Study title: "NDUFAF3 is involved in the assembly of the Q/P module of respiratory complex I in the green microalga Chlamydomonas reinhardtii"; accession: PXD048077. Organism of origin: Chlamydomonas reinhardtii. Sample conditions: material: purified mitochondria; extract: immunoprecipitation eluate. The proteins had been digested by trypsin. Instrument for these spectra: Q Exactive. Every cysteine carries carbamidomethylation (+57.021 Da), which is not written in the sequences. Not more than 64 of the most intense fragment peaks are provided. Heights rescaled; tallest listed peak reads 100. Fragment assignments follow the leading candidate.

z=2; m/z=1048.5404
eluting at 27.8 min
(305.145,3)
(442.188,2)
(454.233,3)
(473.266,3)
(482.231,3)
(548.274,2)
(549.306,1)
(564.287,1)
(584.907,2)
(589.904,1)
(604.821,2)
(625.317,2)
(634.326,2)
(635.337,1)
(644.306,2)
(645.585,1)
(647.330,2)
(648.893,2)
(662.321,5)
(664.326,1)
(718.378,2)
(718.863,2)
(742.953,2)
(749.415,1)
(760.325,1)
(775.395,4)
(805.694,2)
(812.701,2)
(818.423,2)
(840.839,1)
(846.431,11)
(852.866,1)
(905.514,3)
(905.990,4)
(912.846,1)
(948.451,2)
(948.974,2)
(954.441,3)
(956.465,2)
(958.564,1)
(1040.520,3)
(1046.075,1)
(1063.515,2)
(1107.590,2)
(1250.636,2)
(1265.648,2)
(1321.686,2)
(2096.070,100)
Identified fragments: 1250.64 y10; 1321.69 y11; 956.47 y16++; 662.32 b6; 775.40 b7; 846.43 b8; 482.23 b5-NH3; 644.31 b6-H2O; 2096.07 precursor
Rank 1: LAQGEYIAPEKIENTYTR
Est. probability: 60%
Other candidates: something unlisted, probability 40%